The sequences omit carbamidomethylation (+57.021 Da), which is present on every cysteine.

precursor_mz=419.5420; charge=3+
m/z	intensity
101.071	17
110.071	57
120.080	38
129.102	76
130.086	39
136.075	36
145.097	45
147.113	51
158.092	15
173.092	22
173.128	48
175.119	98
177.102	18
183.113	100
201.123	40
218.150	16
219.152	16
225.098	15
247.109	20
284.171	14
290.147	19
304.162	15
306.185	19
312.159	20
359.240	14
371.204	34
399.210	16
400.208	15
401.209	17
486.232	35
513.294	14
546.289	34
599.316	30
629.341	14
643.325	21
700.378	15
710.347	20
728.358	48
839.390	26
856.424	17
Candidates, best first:
- EVTAQELDSHK, high, 99%
Formula: C52H85N15O21
Calculated mass: 1255.6044 Da
Cleavages seen: 7 of 10
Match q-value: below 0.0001
Protein match: Uncharacterized protein (KIW84_074098, A0A9D4VSV0)
Protein positions: 910-920
Protein's organism: Pisum sativum
Measured neutral mass: 1255.604 Da
Order not fixed by the main ion series: E1-A4
Peak assignments: 101.071 = Imm-Q, 110.071 = Imm-H, 129.102 = y1-H2O, 130.086 = y1-NH3, 147.113 = y1, 177.102 = y3-H2O++, 201.123 = a2, 284.171 = y2, 312.159 = b3-H2O, 371.204 = y3, 401.209 = b4, 486.232 = y4, 599.316 = y5, 710.347 = y6-H2O, 728.358 = y6, 839.390 = y7-NH3, 856.424 = y7

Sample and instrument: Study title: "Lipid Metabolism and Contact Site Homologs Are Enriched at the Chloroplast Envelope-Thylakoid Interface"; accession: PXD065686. The sample originates from Lathyrus oleraceus. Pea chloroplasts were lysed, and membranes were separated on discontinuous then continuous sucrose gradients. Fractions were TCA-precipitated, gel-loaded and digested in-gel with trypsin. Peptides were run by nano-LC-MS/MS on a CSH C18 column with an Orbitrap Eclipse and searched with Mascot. Sample details: material: chloroplast membrane fraction; extract: sucrose gradient membrane fraction, in-gel tryptic digest. Digestion was done with trypsin. MS used: Orbitrap Eclipse.